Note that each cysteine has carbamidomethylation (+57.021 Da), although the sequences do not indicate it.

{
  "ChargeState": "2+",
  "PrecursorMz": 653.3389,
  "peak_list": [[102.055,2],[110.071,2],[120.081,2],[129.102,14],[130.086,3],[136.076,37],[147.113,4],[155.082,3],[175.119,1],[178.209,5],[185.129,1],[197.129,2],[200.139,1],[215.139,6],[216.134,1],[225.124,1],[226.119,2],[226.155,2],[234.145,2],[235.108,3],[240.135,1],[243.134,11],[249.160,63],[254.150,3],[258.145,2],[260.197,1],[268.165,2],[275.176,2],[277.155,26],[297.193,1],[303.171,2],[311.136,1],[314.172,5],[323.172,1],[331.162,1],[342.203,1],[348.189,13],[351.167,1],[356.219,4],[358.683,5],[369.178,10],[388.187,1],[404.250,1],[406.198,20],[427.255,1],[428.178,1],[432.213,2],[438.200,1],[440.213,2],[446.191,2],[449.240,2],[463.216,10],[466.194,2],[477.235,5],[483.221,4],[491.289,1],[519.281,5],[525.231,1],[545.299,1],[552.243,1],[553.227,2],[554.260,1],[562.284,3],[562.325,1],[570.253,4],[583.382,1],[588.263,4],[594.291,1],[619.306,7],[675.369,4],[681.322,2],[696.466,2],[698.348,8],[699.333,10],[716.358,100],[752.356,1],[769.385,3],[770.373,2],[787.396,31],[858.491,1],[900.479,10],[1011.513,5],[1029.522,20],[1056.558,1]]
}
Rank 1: unassigned
Measured neutral mass: 1304.663 Da

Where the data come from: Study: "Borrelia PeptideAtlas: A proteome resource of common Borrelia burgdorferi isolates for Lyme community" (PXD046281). The sample was obtained from Borreliella burgdorferi. Sample details: run type: fraction series; strain: B31-5A4; extract: total proteome, high pH reversed-phase fractionation; fraction: fraction 11.